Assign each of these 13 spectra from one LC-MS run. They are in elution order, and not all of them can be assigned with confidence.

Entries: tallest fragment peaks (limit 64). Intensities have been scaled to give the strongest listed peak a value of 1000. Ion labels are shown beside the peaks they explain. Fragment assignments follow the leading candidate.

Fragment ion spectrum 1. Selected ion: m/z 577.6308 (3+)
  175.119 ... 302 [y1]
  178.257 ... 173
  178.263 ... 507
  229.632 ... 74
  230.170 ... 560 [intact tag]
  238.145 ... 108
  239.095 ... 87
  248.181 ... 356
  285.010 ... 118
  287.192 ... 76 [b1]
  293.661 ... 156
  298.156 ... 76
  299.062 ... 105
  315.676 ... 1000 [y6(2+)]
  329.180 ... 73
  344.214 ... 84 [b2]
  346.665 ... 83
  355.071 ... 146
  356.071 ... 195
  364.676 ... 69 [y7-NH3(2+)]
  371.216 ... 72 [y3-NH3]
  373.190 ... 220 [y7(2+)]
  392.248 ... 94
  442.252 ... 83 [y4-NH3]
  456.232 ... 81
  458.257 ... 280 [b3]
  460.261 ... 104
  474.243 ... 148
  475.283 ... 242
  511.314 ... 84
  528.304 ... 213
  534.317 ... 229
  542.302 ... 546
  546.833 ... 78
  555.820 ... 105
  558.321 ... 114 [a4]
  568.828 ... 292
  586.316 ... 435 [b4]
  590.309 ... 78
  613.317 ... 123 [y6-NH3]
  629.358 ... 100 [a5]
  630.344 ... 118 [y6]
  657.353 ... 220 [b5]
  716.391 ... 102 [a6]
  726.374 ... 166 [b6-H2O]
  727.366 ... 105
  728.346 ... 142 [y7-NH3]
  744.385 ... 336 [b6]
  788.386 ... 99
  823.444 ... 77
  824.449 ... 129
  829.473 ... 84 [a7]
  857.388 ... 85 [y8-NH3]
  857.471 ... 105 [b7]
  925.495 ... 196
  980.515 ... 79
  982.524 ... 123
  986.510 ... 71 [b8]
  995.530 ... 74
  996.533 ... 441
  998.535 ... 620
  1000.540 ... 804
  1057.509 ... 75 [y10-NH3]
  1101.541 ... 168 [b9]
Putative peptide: (+229.16)-GGNQASLEN(+0.98)GNAGRR (90%)
Precursor mass error: +2.7 ppm; Intensity explained: 42%; Bond coverage: 10 of 14; Residues whose order the peaks leave open: G10-R14

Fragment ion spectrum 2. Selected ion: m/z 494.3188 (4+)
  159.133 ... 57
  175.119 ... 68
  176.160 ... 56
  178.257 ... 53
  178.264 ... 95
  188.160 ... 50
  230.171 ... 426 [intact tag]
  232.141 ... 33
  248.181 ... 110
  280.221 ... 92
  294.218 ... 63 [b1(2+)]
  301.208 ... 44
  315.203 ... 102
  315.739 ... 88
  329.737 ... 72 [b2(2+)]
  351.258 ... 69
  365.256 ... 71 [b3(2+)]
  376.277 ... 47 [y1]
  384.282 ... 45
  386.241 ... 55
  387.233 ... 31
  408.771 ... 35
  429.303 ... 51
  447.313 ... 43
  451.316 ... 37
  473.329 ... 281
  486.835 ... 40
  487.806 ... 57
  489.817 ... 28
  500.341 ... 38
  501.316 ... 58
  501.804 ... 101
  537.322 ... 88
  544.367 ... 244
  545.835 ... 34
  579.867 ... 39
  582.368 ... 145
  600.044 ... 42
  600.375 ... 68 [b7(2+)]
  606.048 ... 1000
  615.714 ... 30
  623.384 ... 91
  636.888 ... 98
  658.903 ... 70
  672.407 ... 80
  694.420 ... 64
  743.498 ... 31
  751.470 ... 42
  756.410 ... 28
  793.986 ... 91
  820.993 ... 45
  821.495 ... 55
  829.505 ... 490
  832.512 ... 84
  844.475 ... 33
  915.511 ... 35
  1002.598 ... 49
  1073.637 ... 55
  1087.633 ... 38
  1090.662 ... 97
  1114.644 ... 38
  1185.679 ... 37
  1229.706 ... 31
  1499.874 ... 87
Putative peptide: (+229.16)-K(+229.16)AALEEVERLK(+229.16) isolated at M+1 (35%)

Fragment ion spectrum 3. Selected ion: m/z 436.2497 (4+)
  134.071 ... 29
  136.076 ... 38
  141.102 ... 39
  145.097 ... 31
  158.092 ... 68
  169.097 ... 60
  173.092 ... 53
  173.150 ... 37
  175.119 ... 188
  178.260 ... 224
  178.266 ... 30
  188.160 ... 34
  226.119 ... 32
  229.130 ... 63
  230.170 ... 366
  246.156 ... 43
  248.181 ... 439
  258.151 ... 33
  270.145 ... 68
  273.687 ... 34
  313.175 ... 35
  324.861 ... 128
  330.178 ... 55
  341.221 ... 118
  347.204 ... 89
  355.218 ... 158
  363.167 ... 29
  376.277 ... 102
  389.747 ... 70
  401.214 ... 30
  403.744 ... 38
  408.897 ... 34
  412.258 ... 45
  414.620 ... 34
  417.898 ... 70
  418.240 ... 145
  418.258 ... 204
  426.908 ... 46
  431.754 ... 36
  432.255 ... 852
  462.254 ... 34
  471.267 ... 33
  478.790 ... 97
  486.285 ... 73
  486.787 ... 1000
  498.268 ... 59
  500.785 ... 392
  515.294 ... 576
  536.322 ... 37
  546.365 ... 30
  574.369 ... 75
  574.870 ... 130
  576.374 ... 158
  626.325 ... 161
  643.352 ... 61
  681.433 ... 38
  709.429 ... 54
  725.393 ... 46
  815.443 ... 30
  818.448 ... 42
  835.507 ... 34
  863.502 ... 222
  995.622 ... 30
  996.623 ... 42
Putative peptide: unassigned

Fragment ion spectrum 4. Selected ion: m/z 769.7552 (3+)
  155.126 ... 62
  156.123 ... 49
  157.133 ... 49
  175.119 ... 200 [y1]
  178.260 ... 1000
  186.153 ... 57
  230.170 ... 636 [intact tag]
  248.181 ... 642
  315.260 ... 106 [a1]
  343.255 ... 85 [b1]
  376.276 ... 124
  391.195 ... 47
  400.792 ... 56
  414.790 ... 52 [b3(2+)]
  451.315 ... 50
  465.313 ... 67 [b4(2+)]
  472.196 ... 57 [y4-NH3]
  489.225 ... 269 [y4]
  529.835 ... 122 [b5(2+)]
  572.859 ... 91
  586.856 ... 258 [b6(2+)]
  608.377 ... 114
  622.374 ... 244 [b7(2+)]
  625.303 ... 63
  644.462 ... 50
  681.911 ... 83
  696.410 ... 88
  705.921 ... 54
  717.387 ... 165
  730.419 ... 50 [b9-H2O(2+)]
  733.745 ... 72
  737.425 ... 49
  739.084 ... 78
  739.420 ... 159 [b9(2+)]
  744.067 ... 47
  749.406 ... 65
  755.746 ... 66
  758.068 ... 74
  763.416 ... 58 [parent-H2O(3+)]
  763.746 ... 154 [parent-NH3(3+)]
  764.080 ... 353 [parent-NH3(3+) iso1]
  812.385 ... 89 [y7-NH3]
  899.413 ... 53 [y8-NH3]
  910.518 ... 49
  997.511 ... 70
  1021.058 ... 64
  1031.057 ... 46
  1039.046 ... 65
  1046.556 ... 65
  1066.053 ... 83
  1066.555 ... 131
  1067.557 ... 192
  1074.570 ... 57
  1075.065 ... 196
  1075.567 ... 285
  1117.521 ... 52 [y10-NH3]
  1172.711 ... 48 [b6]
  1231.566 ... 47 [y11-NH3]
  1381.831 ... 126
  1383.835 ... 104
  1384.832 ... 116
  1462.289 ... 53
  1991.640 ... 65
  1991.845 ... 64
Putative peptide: (+229.16)-LK(+229.16)QTENAFSPSRPGC(+57.02)R isolated at M+1 (99%)
Intensity explained: 38%; Bond coverage: 9 of 15; Residues whose order the peaks leave open: K2-Q3, F8-S9, P10-R12, P13-C15

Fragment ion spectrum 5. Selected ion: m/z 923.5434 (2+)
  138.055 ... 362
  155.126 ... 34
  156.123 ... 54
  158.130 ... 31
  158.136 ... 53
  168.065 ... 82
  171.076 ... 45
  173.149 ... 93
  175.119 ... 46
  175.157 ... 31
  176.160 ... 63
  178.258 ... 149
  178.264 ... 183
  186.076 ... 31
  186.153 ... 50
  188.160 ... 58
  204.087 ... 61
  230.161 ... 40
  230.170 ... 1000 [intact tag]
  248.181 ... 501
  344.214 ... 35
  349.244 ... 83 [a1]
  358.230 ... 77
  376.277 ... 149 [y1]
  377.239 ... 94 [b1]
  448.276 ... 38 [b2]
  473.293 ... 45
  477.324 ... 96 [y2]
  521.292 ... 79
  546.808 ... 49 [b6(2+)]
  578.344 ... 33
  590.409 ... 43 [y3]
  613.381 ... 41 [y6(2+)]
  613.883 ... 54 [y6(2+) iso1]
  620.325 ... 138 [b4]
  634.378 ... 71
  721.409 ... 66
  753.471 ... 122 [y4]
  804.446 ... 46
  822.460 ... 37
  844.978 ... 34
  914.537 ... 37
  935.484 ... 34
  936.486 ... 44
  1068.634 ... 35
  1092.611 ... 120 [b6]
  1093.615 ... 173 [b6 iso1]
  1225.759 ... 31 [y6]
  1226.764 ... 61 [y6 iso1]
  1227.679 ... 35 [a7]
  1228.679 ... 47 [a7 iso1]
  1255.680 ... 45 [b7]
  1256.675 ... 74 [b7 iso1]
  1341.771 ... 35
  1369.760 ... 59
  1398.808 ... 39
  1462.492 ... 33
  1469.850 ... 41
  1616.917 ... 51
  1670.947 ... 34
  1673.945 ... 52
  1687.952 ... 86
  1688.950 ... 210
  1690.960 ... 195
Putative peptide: (+229.16)-FAGDK(+229.16)DYLTK(+229.16) isolated at M+1 (99%)
Intensity explained: 42%; Bond coverage: 7 of 9; Residues whose order the peaks leave open: G3-D4, K5-D6

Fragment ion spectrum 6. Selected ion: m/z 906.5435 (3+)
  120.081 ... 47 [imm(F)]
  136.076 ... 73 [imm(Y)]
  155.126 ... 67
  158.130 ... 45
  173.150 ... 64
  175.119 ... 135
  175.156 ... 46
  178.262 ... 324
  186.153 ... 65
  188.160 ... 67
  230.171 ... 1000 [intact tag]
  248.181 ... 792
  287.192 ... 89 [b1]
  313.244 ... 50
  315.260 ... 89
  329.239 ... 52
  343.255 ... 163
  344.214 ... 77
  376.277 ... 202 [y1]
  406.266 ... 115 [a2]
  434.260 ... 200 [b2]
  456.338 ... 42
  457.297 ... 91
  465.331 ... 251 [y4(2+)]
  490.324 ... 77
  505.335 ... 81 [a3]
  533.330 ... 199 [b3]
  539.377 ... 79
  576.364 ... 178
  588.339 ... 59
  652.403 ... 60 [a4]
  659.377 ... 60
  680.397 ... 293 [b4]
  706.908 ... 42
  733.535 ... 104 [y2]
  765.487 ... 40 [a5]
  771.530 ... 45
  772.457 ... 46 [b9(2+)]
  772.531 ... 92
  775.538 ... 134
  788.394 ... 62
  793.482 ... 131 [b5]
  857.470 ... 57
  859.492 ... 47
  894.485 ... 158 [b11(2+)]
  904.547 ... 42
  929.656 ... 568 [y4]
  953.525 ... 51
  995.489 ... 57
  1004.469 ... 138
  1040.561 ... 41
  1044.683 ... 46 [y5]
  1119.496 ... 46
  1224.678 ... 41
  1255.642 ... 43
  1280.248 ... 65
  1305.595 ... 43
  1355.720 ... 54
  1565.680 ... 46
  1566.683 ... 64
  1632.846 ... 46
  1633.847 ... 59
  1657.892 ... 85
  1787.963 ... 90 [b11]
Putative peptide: (+229.16)-GFVFITYK(+229.16)EEDPVK(+229.16)K(+229.16) isolated at M+1 (99%)
Intensity explained: 49%; Bond coverage: 10 of 14; Residues whose order the peaks leave open: T6-E9, P12-V13

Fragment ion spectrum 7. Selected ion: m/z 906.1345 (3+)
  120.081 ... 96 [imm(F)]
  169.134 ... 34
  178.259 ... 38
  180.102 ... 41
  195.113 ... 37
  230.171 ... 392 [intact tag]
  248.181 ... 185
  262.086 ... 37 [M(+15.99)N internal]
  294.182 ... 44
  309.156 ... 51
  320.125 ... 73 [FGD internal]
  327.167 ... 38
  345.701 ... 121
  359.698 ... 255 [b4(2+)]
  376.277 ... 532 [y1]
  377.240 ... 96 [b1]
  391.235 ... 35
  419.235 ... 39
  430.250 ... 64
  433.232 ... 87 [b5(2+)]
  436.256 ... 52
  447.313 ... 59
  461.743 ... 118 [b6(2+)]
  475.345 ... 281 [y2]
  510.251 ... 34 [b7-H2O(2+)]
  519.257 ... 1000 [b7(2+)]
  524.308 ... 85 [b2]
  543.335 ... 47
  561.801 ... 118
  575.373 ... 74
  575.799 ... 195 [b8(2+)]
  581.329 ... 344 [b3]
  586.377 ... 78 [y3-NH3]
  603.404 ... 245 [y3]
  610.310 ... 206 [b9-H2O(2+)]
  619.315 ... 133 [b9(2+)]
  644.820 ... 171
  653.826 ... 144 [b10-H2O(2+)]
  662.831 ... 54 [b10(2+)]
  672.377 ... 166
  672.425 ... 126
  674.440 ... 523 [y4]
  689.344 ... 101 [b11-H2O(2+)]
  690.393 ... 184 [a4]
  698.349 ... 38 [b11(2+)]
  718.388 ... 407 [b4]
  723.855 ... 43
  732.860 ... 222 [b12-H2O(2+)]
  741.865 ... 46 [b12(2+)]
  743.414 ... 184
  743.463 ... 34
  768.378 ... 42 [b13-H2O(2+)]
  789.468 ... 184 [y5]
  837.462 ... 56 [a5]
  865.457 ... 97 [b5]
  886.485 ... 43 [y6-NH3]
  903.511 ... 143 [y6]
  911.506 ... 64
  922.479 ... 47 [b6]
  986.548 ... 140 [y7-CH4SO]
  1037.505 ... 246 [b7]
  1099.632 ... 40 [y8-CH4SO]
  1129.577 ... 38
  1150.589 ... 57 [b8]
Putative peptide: (+229.16)-FFGHFGDLSSASAIM(+15.99)NN(+0.98)AQVK(+229.16) (98%)
Precursor mass error: +3.1 ppm; Intensity explained: 79%; Bond coverage: 18 of 20; Residues whose order the peaks leave open: A13-M15

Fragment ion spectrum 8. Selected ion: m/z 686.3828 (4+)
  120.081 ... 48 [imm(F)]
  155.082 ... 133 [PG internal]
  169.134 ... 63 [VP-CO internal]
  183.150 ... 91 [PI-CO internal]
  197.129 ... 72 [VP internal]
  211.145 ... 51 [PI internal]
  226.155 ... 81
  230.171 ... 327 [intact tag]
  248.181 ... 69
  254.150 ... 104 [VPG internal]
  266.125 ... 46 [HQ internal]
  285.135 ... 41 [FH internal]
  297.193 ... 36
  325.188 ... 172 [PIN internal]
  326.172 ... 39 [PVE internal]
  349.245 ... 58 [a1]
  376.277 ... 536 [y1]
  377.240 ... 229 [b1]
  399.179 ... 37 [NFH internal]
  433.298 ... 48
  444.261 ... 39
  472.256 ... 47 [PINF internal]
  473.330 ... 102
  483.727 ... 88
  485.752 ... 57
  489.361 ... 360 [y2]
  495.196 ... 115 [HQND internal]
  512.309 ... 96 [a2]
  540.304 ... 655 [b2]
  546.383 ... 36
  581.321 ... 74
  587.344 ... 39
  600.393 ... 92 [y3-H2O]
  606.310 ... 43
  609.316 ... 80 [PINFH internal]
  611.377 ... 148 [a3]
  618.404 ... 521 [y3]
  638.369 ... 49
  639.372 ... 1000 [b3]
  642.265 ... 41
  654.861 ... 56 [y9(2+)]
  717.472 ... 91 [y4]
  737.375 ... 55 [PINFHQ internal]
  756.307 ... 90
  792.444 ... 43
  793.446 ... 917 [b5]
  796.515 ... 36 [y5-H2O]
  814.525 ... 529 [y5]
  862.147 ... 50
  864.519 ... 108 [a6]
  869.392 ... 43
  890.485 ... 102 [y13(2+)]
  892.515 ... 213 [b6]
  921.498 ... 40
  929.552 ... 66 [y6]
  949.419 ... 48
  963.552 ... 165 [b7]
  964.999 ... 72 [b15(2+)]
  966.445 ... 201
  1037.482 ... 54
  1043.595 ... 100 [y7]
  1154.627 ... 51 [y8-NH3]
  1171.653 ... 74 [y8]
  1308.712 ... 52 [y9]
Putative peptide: (+229.16)-FYVPGVAPINFHQNDPVEIK(+229.16) (99%)
Precursor mass error: +2.7 ppm; Intensity explained: 85%; Bond coverage: 15 of 19; Residues whose order the peaks leave open: P4-G5, P8-F11

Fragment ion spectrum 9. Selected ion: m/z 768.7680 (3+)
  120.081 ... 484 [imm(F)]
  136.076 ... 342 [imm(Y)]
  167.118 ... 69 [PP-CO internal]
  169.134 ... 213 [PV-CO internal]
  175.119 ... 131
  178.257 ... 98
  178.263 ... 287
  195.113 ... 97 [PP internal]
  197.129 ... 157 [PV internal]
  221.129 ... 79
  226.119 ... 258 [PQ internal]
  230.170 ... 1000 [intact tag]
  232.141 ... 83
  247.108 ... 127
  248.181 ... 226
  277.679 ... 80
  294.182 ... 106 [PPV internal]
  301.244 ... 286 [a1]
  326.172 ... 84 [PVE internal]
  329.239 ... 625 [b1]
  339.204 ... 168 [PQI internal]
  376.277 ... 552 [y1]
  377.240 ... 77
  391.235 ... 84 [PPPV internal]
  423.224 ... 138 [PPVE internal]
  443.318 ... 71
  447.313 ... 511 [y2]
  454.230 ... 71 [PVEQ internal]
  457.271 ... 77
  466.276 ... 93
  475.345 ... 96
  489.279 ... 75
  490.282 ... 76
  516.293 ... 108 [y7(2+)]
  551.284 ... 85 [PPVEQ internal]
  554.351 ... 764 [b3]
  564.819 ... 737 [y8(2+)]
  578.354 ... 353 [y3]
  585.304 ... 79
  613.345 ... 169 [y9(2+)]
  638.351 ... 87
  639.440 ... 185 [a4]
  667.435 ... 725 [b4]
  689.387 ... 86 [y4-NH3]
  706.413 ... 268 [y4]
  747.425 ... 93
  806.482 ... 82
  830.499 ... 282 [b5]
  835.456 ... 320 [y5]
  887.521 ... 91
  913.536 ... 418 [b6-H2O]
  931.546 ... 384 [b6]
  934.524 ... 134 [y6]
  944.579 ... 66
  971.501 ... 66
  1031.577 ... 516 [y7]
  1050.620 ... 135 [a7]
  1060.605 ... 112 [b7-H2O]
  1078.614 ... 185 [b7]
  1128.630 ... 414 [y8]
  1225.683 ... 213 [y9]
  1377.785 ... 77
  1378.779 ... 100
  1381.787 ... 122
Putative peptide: (+229.16)-VPQIYTFPPPVEQMAK(+229.16) isolated at M+1 (99%)
Intensity explained: 82%; Bond coverage: 14 of 15; Residues whose order the peaks leave open: P2-Q3

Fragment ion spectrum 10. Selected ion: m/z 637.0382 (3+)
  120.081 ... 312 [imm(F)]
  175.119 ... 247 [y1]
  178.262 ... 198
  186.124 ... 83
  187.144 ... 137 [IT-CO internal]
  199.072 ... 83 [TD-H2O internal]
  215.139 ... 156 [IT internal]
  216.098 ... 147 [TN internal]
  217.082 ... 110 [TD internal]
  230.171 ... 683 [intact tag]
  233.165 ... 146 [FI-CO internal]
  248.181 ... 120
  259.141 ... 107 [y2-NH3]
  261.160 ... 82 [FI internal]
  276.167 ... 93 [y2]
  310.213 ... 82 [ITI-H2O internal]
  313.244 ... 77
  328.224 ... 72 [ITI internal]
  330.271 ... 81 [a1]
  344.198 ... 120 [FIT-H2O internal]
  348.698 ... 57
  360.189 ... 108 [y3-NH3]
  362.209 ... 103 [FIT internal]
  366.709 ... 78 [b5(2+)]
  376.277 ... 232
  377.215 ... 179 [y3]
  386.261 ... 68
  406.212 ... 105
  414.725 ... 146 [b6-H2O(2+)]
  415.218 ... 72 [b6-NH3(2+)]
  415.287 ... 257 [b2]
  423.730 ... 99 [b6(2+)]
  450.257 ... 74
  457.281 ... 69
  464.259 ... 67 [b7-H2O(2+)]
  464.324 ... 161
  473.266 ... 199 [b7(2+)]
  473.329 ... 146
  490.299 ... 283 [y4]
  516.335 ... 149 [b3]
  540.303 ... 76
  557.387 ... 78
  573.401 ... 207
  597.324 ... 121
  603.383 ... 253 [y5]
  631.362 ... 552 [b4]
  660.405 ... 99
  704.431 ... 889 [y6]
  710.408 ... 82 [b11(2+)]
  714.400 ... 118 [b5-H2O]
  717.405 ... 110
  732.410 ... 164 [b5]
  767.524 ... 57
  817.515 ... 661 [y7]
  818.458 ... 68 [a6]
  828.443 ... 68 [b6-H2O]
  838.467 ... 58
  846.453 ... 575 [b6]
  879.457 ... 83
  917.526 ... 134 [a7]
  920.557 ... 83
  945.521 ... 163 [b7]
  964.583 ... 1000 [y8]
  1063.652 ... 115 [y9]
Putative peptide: K(+229.16)GTDTNVFITILTTR (99%)
Precursor mass error: +2.3 ppm; Intensity explained: 80%; Bond coverage: 13 of 14; Residues whose order the peaks leave open: K1-G2

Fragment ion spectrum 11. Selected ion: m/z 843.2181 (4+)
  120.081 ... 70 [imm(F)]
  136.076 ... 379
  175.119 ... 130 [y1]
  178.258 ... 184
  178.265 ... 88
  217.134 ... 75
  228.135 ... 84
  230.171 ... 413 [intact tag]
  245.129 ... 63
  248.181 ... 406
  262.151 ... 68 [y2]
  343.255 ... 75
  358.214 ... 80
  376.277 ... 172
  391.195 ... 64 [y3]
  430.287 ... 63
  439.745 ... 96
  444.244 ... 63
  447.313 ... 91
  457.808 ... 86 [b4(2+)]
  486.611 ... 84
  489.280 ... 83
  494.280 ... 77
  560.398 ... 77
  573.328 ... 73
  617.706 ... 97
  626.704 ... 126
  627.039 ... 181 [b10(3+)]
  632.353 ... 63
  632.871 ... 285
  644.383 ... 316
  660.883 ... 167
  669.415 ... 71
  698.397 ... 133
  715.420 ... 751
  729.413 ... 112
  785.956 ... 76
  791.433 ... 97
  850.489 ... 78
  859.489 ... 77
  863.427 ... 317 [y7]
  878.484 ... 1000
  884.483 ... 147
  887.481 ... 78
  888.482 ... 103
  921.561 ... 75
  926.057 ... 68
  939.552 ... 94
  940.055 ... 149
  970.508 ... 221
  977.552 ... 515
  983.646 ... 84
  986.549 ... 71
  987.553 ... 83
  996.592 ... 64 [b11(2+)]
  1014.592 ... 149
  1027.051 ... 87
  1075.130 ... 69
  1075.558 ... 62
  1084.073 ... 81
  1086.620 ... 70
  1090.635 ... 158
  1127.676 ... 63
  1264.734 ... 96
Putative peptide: (+229.16)-K(+229.16)VLDSFK(+229.16)EN(+0.98)EITGPFLPFLDESR (60%); (+229.16)-K(+229.16)VLDSFK(+229.16)ENEITGPFLPFLDESR isolated at M+1 (5%)

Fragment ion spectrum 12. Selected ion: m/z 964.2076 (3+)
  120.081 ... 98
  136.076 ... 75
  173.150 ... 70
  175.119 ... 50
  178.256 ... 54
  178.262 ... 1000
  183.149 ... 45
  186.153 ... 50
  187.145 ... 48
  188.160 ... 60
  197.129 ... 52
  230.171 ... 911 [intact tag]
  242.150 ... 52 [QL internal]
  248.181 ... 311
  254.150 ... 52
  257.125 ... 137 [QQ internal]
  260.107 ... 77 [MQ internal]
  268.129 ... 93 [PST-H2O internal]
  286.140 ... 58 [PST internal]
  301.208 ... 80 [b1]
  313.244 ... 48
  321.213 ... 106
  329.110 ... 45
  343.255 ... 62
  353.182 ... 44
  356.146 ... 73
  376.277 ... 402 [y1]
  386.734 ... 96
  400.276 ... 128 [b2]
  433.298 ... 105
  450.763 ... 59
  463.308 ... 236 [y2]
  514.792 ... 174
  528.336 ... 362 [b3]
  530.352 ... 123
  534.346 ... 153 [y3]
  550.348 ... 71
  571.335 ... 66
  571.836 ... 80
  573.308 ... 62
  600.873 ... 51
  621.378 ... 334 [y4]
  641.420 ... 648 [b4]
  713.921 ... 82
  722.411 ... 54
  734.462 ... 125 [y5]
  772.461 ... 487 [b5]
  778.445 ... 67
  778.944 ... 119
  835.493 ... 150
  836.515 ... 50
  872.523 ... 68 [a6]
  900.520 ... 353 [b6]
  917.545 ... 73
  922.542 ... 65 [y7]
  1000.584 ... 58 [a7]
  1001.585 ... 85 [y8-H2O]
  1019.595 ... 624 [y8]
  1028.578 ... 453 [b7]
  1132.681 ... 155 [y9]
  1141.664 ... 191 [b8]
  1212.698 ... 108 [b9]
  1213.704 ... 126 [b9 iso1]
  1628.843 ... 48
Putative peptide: (+229.16)-AVQLMQQIASSN(+0.98)GSILPSTLSASK(+229.16) (75%); (+229.16)-AVQLMQQIASSNGSILPSTLSASK(+229.16) isolated at M+1 (10%)

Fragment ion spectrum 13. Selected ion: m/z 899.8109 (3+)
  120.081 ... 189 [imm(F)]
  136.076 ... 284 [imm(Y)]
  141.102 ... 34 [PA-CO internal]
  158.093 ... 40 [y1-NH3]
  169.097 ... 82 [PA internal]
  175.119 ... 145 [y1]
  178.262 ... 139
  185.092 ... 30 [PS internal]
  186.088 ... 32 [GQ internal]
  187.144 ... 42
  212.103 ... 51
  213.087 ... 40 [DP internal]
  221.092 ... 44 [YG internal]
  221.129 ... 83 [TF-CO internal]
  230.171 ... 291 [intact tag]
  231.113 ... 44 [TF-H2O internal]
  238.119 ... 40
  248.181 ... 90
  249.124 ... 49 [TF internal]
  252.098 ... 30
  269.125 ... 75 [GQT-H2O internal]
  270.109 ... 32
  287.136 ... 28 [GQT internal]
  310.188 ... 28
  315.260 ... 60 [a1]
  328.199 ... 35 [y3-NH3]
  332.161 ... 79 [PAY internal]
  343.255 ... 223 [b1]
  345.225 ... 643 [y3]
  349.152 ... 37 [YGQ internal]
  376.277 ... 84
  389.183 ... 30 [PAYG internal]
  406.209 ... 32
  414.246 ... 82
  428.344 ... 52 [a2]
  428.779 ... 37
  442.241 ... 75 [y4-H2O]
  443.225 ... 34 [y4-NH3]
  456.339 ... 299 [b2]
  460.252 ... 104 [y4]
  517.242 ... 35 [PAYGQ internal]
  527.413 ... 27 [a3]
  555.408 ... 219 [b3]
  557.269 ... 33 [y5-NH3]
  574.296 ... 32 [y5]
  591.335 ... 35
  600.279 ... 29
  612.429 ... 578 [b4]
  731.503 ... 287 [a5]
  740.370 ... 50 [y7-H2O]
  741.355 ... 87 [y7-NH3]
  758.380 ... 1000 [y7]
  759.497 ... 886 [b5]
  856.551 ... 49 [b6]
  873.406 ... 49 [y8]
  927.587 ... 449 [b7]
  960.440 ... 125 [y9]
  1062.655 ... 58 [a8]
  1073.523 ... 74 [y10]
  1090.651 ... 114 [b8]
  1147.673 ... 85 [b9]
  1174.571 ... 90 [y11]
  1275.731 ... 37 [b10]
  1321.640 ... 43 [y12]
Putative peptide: (+229.16)-LIVGFPAYGQTFTLSDPSNN(+0.98)GLR (99%)
Precursor mass error: +3.6 ppm; Intensity explained: 91%; Bond coverage: 20 of 22; Residues whose order the peaks leave open: P17-S18, G21-L22

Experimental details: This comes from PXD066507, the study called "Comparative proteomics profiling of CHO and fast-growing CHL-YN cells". The material is from Cricetulus griseus. Recorded for this sample: tmt channels: CHO-K1-IgG cells, CHL-YN-IgG cells, lung tissue (triplicates); fraction: 24. The digesting enzyme was trypsin. Mass spectrometer: Orbitrap Fusion Lumos. Fragmentation method: HCD.